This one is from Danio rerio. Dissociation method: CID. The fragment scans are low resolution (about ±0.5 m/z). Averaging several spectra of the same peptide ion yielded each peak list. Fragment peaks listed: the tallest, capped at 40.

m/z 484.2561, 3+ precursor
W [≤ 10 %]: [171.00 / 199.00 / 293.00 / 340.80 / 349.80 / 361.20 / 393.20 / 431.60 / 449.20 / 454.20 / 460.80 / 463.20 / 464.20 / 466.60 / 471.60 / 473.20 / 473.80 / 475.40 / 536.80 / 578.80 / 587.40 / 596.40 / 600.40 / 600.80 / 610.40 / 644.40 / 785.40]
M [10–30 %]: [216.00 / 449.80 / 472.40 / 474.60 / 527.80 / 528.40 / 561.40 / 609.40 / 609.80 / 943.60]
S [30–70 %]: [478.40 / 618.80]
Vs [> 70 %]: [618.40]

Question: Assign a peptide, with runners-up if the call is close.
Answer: SKYESASHSLTIK
Posterior probability: 0.99
Other candidates: none found

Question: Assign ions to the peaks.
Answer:
216.00	b2
340.80	y6-H2O²⁺
349.80	y6²⁺
393.20	y7²⁺
472.40	y9²⁺
474.60	y4
478.40	p-H2O³⁺
527.80	y10-H2O²⁺
536.80	y10²⁺ or b10-H2O²⁺
561.40	y5
587.40	b11-H2O²⁺
596.40	b11²⁺
609.40	y11-H2O²⁺
618.40	y11²⁺
785.40	y7
943.60	y9